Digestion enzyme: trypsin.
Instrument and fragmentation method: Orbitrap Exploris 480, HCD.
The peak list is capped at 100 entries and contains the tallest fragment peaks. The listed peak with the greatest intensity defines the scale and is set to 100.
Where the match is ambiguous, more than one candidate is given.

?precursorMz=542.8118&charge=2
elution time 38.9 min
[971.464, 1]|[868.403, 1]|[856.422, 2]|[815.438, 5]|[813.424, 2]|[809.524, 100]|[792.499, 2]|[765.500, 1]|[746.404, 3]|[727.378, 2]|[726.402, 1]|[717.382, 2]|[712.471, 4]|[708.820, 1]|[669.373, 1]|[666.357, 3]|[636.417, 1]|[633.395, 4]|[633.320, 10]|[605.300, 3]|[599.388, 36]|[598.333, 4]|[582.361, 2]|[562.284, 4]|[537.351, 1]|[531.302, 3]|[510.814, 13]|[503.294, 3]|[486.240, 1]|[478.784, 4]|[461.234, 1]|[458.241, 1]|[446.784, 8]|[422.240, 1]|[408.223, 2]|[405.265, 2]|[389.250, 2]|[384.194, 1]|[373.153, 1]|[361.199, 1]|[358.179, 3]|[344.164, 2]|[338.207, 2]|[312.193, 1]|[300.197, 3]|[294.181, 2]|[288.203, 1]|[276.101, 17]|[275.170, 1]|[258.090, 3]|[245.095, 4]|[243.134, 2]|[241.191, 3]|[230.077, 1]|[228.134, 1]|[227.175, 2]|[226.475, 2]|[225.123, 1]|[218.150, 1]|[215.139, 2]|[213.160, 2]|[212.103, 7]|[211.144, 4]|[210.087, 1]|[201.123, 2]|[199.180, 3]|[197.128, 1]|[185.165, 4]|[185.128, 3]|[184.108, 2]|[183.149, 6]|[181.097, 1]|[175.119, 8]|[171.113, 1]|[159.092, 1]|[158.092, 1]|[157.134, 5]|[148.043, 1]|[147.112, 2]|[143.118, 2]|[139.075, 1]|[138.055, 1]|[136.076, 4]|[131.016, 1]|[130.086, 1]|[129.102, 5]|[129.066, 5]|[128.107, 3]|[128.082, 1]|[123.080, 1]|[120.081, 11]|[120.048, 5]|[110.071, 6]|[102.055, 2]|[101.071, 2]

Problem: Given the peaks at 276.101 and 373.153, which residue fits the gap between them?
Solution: Observed difference: 97.052. Matching residue: proline (P). Residue mass: 97.053.

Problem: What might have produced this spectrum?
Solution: GAM[Oxidation]PLPITIR
Estimated confidence: 99%
Also possible: none close

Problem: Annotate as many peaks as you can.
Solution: 175.119: y(1), 288.203: y(2), 389.250: y(3), 599.388: y(5), 300.197: y(5)(2+), 712.471: y(6), 809.524: y(7), 405.265: y(7)(2+), 478.784: y(8)(2+), 129.066: b(2), 276.101: b(3), 373.153: b(4), 486.240: b(5), 158.092: y(1)-NH3, 582.361: y(5)-NH3, 792.499: y(7)-NH3, 446.784: y(8)-CH4SO(2+), 212.103: b(3)-CH4SO, 258.090: b(3)-H2O, 422.240: b(5)-CH4SO, 101.071: a(2), 458.241: a(5), 510.814: parent-CH4SO(2+), 183.149: internal PL-CO, 197.128: internal IT-H2O, 211.144: internal PL, 215.139: internal IT, 245.095: internal M[Oxidation]P, 294.181: internal PIT-H2O, 312.193: internal PIT, 358.179: internal M[Oxidation]PL

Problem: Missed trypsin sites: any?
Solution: None present.

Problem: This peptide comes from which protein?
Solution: 3-methyl-2-oxobutanoate dehydrogenase (2-methylpropanoyl-transferring) (ScoT_33610, A0AA37BYR0, Streptomyces albidoflavus), residues 127 to 136; the same sequence is also encoded elsewhere (other genes: 1).

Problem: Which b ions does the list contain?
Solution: b2, b3, b4 and b5.